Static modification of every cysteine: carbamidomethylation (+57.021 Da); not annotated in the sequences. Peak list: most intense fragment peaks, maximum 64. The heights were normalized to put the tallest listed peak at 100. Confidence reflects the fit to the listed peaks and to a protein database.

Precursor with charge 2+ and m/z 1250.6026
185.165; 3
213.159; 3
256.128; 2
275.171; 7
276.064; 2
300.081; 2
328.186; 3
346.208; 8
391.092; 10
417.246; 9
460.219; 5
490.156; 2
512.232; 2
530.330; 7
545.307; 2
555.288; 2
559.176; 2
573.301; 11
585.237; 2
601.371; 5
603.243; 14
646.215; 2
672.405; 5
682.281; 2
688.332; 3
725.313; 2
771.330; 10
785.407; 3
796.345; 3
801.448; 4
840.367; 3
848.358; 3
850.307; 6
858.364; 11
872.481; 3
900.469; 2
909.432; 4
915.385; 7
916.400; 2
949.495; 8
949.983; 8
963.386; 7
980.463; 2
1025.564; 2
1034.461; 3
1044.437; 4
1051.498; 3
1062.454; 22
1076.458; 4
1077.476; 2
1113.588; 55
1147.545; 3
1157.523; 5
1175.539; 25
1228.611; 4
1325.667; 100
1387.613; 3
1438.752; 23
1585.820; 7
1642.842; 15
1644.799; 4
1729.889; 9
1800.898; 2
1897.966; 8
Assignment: LVDCDPASGFLPDPGSAEAALAAGAK
ID confidence: 99%
Could also be: none in contention
Monoisotopic mass: 2499.1952 Da
Intensity explained: 84%
Bond coverage: 19 of 25
From protein: aspartate transaminase (pRL100365, Q1M7E1)
Position in protein: 144-169
Species: Rhizobium johnstonii
Order taken from the database: L1-V2, C4-D5, P14-S16, G24-K26
Fragment assignments: y15 1325.667; y13 1113.588; b11 1175.539; y16 1438.752; b10 1062.454; y18 1642.842; b5 603.243; b8 858.364; int(PASGFL) 573.301; b7 771.330; int(DCD) 391.092; y5 417.246; y19 1729.889; y21 1897.966; y4 346.208; y17 1585.820; y3 275.171; b9 915.385; y6 530.330; int(PASGF) 460.219; b11-H2O 1157.523; y7 601.371; y8 672.405; b10-H2O 1044.437; y9 801.448; y14 1228.611; b13 1387.613; y10 872.481; a2 185.165; b3 328.186; a10 1034.461; b2 213.159; a11 1147.545; int(DC) 276.064; y20 1800.898; b5-H2O 585.237; b6-H2O 682.281; int(PAS) 256.128; int(VDCD) 490.156

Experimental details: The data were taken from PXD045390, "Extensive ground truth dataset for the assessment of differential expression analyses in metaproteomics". The digesting enzyme was trypsin. Spectra were recorded on Orbitrap Exploris 480 using HCD fragmentation.